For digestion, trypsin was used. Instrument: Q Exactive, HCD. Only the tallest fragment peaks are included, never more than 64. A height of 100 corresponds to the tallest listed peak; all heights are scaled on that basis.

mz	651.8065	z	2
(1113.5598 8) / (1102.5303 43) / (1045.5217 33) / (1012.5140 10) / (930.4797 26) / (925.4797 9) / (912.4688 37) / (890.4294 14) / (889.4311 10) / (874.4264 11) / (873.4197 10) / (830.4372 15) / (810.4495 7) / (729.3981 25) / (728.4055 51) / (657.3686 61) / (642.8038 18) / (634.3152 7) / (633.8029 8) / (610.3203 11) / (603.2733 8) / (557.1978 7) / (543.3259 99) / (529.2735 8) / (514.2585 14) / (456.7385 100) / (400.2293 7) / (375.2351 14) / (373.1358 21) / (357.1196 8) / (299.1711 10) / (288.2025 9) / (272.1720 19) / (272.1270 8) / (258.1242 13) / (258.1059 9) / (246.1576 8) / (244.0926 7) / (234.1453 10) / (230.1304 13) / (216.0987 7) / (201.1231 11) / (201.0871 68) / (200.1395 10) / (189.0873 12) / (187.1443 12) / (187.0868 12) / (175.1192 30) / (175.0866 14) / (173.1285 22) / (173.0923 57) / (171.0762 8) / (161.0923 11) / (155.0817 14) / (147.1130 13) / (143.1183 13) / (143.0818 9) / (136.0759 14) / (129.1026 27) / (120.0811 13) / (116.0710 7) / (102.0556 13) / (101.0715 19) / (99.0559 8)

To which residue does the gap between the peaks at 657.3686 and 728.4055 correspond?
Spacing 71.0369 -> alanine (A), residue mass 71.0371.

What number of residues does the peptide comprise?
12 amino acid residues.

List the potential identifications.
AEGDW[+15.9949]ANPASIR, probability 0.90

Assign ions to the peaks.
456.7385 y8-H2O 2+ | 543.3259 y5 | 201.0871 b2 | 657.3686 y6 | 173.0923 a2 | 728.4055 y7 | 1102.5303 y10 | 912.4688 y8-H2O | 175.1192 y1 | 930.4797 y8 | 173.1285 internal SI-CO | 373.1358 b4 | 642.8038 precursor-H2O 2+ | 375.2351 y3 | 102.0556 immonium E | 201.1231 internal SI | 258.1059 b3 | 288.2025 y2 | 557.1978 b5-H2O